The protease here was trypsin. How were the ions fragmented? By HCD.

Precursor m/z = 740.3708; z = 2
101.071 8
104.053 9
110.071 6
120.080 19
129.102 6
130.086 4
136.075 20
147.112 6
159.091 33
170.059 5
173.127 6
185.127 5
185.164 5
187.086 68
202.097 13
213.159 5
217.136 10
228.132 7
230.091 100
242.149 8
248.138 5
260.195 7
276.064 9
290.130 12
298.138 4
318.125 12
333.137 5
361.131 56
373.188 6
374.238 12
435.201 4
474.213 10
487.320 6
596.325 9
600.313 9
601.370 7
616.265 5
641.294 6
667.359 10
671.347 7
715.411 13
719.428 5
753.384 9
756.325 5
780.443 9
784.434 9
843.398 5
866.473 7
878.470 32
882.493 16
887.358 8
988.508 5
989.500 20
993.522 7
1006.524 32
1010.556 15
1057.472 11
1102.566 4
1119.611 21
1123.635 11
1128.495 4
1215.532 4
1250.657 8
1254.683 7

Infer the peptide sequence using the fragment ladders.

The neutral mass of the precursor (m/z 740.3708, 2+) is 1478.727 Da.

The y-ion series, read from the C-terminus, with a start of 19.018 (water plus a proton):
y1 147.112: +128.094 = K
y2 260.195: +113.083 = L/I
y3 374.238: +114.043 = N
y4 487.320: +113.082 = L/I
y5 601.370: +114.050 = N
y6 715.411: +114.041 = N
y7 878.470: +163.059 = Y
y8 1006.524: +128.054 = Q
y9 1119.611: +113.087 = L/I
y10 1250.657: +131.046 = M
Step from the final y ion to the whole peptide (MH+): 229.08 = a gap consistent with D + N

b series (read from the N-terminus; start 1.007, a proton):
b ion 230.091: +229.084 = a gap consistent with D + N
b ion 361.131: +131.040 = M
b ion 474.213: +113.082 = L/I

The steps fix (229.084 Da)MLQYNNLNLK, where a mass stands for residues that they leave open. I and L are not distinguished.

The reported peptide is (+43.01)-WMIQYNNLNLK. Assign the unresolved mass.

Gap 229.084 -> (+43.01)-W (229.085)
Its calculated mass is 1478.734 Da, and the precursor gives 1478.727.

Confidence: 0.99
Explained peaks: 147.112 (y1) | 260.195 (y2) | 374.238 (y3) | 487.320 (y4) | 601.370 (y5) | 715.411 (y6) | 878.470 (y7) | 1006.524 (y8) | 1119.611 (y9) | 1250.657 (y10) | 230.091 (b1) | 361.131 (b2) | 474.213 (b3) | 129.102 (y1-18) | 130.086 (y1-17) | 989.500 (y8-17) | 202.097 (a1) | 333.137 (a2) | 228.132 (int(NL)) | 242.149 (int(IQ)) | 373.188 (int(MIQ)) | 101.071 (imm Q) | 104.053 (imm M) | 136.075 (imm Y) | 159.091 (imm W)